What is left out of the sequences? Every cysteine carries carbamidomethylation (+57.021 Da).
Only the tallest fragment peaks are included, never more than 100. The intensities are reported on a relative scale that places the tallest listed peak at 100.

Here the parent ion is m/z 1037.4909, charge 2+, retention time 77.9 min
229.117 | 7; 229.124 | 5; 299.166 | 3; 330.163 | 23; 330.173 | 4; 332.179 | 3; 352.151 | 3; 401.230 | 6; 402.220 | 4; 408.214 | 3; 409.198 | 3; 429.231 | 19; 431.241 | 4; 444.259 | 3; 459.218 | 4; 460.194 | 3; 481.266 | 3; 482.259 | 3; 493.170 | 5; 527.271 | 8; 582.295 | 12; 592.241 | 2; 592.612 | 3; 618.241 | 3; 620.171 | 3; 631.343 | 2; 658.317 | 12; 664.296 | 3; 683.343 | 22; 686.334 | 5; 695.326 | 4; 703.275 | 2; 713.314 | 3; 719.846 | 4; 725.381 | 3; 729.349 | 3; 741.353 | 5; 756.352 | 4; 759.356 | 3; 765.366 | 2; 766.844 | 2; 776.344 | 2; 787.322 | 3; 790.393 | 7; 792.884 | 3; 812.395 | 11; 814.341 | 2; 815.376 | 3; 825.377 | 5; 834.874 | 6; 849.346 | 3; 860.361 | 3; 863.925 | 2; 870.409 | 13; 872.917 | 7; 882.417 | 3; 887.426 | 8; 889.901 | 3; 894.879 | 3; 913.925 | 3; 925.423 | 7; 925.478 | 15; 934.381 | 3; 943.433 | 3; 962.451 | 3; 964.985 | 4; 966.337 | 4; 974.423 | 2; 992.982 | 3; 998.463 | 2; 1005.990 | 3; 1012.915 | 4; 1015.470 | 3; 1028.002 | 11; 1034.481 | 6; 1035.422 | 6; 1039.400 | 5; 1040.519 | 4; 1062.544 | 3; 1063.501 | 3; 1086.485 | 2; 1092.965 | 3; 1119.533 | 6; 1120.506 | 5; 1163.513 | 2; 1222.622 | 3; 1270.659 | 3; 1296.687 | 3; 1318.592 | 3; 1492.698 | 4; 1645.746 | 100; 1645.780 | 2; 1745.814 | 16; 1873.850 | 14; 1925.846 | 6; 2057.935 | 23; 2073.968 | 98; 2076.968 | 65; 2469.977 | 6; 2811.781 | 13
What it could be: {"TVEVPM(+15.99)M(+15.99)TLDLETPYFR": "99%"}
Chemical formula: C92H144N20O30S2
Theoretical neutral mass: 2072.9799 Da
Intensity explained: 44%
Bond coverage: 8 of 16
Residues whose order the peaks leave open: T1-V2, P5-L9, P14-R17
Peak assignments:
582.30 → y4
683.34 → y5 +T
812.40 → y6 +E
925.48 → y7 +L
1040.52 → y8 +D
1645.75 → y13
872.92 → y14++ +V
1873.85 → y15 +E
330.16 → b3 +TVE
429.23 → b4 +V
1034.48 → b9
1492.70 → b13
863.93 → y14-H2O++
756.35 → b7-CH4SO
2073.97 → precursor

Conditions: The specimen is from Bos taurus. Recorded for this sample: strain: Holstein (donor dams); material: pooled embryos; setting: developed in vivo; time: blastocyst. Protease used: trypsin. The mass spectrometer used for acquisition was timsTOF Pro.